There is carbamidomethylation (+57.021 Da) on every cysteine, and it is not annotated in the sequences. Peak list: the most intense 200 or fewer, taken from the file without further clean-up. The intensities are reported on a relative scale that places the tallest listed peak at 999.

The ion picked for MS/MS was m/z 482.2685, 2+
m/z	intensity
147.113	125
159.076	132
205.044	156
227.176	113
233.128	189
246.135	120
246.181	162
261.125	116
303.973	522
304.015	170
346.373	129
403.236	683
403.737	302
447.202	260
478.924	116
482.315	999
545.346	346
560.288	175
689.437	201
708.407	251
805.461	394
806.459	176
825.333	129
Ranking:
  GTPYWIVK	99%
Modifications: none | Chemical formula: C48H70N10O11 | Calculated mass: 962.5226 Da | From protein: Pro-cathepsin H (ctsh, Q6NWF2) | Protein positions: 288-295 | Protein's organism: Danio rerio | Precursor neutral mass: 962.522 Da | Order not fixed by the main ion series: G1-T2, W5-I6
Matched peaks: 147.113 -> y1; 159.076 -> b2; 233.128 -> PY-CO internal; 246.181 -> y2; 261.125 -> PY internal; 403.236 -> y6^2; 403.737 -> y6^2 13C; 447.202 -> PYW internal; 545.346 -> y4; 560.288 -> PYWI internal; 708.407 -> y5; 805.461 -> y6; 806.459 -> y6 13C

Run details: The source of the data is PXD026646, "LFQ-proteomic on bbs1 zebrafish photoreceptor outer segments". Material from Danio rerio was analysed. Conditions of this sample: material: photoreceptor outer segments (retina); genotype: bbs1 knockout; time: adult, 5 months; extract: sucrose gradient enriched outer segments. Digestion: trypsin. Run on Q Exactive HF, fragmented with HCD.